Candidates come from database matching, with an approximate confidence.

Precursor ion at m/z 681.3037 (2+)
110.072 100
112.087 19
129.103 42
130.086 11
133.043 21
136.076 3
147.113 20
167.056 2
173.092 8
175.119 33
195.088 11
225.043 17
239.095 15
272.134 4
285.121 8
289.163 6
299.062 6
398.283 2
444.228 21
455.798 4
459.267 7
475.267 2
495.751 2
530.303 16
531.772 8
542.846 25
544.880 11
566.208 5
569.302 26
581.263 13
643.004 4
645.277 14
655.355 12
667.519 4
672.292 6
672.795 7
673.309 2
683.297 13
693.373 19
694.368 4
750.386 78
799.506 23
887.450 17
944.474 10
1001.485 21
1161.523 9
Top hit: EAC[Carbamidomethyl]GGHGYAAVNR
Match confidence: almost certain
Theoretical neutral mass: 1360.5942 Da
Neutral mass: 1360.593 Da
What each peak is: 110.072 imm(H); 750.386 y7+; 175.119 y1+; 444.228 y8++; 1001.485 y10+; 133.043 imm(C(cam)); 693.373 y6+; 112.087 imm(R-NH3); 887.450 y8+; 530.303 y5+; 581.263 y11++; 195.088 int(GH); 944.474 y9+; 1161.523 y11+; 173.092 a2+; 459.267 y4+; 672.795 precursor-NH3++; 289.163 y2+; 672.292 precursor-H2O++; 272.134 y2-NH3+; 136.076 imm(Y)

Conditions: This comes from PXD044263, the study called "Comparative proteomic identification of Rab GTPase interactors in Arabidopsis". The sample under study is from Arabidopsis thaliana. The sample: strain: Col-0; material: roots; treatment: naphthyl acetic acid; dose: 5 µM; time: 3 days after treatment (17 days growth); medium: 0.3x Murashige and Skoog, 1% sucrose, liquid; extract: anti-GFP co-immunoprecipitation of crosslinked microsomes. Digestion enzyme: trypsin. Data acquired on Q Exactive.